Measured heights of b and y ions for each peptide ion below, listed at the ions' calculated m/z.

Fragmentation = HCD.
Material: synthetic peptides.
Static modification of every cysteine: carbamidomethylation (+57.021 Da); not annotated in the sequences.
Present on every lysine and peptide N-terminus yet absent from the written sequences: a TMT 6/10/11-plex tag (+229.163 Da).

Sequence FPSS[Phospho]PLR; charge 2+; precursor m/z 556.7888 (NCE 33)
<pre>
385.256 [100] <y3>
377.239 [50] <b1>
175.119 [44] <y1>
736.339 [5] <y6>
561.323 [4] <b3>
474.291 [3] <b2>
938.459 [2] <b6>
288.203 [1] <y2>
</pre>

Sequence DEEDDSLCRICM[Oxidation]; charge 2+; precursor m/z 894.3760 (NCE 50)
<pre>
345.197 [100] <b1>
833.336 [75] <b5>
474.240 [42] <b2>
718.309 [40] <b4>
603.282 [24] <b3>
920.368 [24] <b6>
166.053 [6] <y1>
326.084 [5] <y2>
1033.452 [2] <b7>
675.296 [1] <b9(2+)>
1193.483 [1] <b8>
</pre>

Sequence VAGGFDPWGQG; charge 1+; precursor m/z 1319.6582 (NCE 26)
<pre>
776.414 [100] <b6>
1244.626 [13] <b10>
1059.546 [10] <b8>
544.251 [9] <y5>
661.387 [7] <b5>
1116.568 [7] <b9>
400.276 [6] <b2>
991.427 [6] <y10>
329.239 [3] <b1>
514.319 [3] <b4>
873.467 [3] <b7>
920.390 [3] <y9>
457.297 [2] <b3>
</pre>

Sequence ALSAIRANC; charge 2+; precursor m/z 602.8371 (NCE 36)
<pre>
572.361 [100] <b4>
904.467 [62] <y8>
791.383 [47] <y7>
685.445 [43] <b5>
301.207 [40] <b1>
513.817 [38] <b8(2+)>
501.323 [37] <b3>
421.276 [33] <b6(2+)>
414.291 [19] <b2>
179.048 [18] <y1>
704.351 [12] <y6>
293.091 [10] <y2>
456.795 [8] <b7(2+)>
520.230 [6] <y4>
633.314 [6] <y5>
</pre>

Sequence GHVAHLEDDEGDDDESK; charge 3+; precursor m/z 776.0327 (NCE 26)
<pre>
666.823 [100] <b10(2+)>
602.301 [95] <b9(2+)>
366.211 [83] <b5(2+)>
487.274 [72] <b7(2+)>
752.847 [69] <b12(2+)>
994.453 [66] <y7>
544.788 [64] <b8(2+)>
867.874 [58] <b14(2+)>
422.753 [53] <b6(2+)>
810.360 [52] <b13(2+)>
594.356 [43] <b4>
822.404 [41] <y5>
463.308 [37] <y2>
932.395 [36] <b15(2+)>
592.350 [33] <y3>
695.333 [33] <b11(2+)>
866.871 [33] <y13(2+)>
1123.495 [33] <y8>
707.377 [32] <y4>
1482.592 [30] <y11>
1353.549 [28] <y10>
731.415 [27] <b5>
1238.522 [24] <y9>
937.431 [20] <y6>
376.276 [16] <y1>
523.319 [16] <b3>
902.390 [16] <y14(2+)>
798.342 [12] <y12(2+)>
1595.676 [11] <y12>
975.911 [9] <b16(2+)>
424.251 [7] <b2>
844.499 [7] <b6>
951.924 [4] <y15(2+)>
973.542 [3] <b7>
1020.453 [3] <y16(2+)>
1088.569 [3] <b8>
287.192 [2] <b1>
562.251 [2] <y8(2+)>
677.278 [2] <y10(2+)>
1203.596 [2] <b9>
1332.638 [2] <b10>
297.682 [1] <b4(2+)>
</pre>

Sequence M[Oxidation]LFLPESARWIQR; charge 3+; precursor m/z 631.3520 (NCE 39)
<pre>
175.119 [100] <y1>
458.759 [94] <y7(2+)>
602.341 [29] <y4>
571.807 [25] <y9(2+)>
637.358 [24] <b3>
758.442 [24] <y5>
490.290 [23] <b2>
701.883 [21] <y11(2+)>
377.206 [17] <b1>
628.349 [14] <y10(2+)>
750.442 [14] <b4>
303.178 [11] <y2>
416.262 [11] <y3>
415.243 [8] <y6(2+)>
1142.607 [6] <y9>
379.725 [3] <y5(2+)>
829.479 [3] <y6>
645.858 [2] <b9(2+)>
795.439 [2] <b11(2+)>
859.469 [2] <b12(2+)>
916.511 [2] <y7>
</pre>

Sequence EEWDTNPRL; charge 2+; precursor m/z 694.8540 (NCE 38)
<pre>
600.346 [100] <y5>
789.362 [95] <b4>
488.255 [42] <b2>
1004.452 [32] <b6>
359.213 [31] <b1>
385.256 [28] <y3>
629.307 [19] <b8(2+)>
890.409 [18] <b5>
901.453 [17] <y7>
1030.495 [14] <y8>
674.335 [13] <b3>
715.373 [7] <y6>
499.299 [6] <y4>
288.203 [2] <y2>
1101.505 [2] <b7>
</pre>